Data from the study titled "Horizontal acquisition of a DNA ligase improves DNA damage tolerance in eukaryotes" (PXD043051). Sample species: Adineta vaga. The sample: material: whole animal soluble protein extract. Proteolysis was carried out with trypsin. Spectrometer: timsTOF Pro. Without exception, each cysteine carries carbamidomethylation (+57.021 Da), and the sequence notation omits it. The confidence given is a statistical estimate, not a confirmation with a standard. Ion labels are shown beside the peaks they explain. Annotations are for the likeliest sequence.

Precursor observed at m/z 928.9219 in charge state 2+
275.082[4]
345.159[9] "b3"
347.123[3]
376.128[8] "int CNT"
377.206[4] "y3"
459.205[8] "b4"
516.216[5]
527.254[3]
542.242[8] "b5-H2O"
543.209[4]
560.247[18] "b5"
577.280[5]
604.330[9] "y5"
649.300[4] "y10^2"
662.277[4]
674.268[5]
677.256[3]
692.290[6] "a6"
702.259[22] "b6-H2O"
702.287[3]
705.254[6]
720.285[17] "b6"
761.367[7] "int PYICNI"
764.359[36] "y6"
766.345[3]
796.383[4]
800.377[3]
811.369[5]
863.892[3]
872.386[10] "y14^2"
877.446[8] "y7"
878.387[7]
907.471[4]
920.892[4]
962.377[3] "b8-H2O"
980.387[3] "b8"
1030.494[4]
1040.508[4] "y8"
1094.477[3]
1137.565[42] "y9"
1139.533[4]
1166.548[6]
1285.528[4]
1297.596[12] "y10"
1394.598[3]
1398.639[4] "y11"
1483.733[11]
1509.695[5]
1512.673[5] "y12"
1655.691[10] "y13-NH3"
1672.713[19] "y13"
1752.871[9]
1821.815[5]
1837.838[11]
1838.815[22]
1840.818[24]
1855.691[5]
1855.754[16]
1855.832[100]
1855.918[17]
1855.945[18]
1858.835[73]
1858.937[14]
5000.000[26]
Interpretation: LACNTCPYICNIETK
Probability correct: 0.99
Modified residues: only the fixed ones
Theoretical neutral mass: 1855.8267 Da
Intensity explained: 38%
Bond coverage: 11 of 14
Stretches of unproven order: N11-I12, E13-K15